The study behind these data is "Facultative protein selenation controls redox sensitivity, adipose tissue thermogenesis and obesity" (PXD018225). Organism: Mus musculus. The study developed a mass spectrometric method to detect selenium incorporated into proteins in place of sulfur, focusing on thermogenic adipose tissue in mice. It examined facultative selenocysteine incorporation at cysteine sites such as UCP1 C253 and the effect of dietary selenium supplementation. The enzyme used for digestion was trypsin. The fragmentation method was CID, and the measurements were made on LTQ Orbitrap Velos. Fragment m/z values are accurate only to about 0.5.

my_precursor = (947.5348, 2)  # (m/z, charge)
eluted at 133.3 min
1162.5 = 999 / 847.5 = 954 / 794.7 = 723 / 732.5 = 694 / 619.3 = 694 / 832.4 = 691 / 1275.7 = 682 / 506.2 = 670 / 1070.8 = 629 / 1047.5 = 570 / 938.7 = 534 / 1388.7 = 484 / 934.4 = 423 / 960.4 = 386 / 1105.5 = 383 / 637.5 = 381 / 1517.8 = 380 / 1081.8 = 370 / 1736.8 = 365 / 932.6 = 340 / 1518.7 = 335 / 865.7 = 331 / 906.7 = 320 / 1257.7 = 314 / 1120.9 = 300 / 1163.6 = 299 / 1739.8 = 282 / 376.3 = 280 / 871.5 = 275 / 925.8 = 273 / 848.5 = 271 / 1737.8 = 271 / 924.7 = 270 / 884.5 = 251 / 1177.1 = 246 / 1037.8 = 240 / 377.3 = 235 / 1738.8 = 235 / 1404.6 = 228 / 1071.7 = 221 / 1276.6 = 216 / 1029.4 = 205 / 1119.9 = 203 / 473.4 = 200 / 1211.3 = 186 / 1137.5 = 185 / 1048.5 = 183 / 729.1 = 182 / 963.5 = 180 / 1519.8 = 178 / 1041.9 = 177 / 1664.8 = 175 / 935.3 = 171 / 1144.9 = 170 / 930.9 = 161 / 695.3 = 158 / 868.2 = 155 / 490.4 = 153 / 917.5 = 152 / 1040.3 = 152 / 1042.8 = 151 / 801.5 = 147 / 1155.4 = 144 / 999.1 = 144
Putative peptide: [TMT6plex]-FELLC[Nethylmaleimide]SPLFNK[TMT6plex]
Estimated probability: 99%
Alternative assignments: n/a
Chemical formula: C84[13C]8H142N16[15N]2O22S | Precursor error: +3.9 ppm | Explained intensity: 50% | Bond coverage: 9 of 10 | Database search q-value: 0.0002 | Protein: Heat shock 70 kDa protein 14 (Hspa14, Q99M31) | Location: 300-310 | Protein's organism: Mus musculus | Observed mass: 1893.055 Da
Peak identities:
376.3	y1
490.4	y2
506.2	b2
619.3	b3
637.5	y3
695.3	y9^2
732.5	b4
847.5	y5
848.5	y5+i
917.5	y6-NH3
934.4	y6
935.3	y6+i
938.7	prec-H2O^2
960.4	b5
1029.4	b6-H2O
1047.5	b6
1048.5	b6+i
1162.5	y7
1163.6	y7+i
1257.7	b8
1275.7	y8
1276.6	y8+i
1388.7	y9
1404.6	b9
1517.8	y10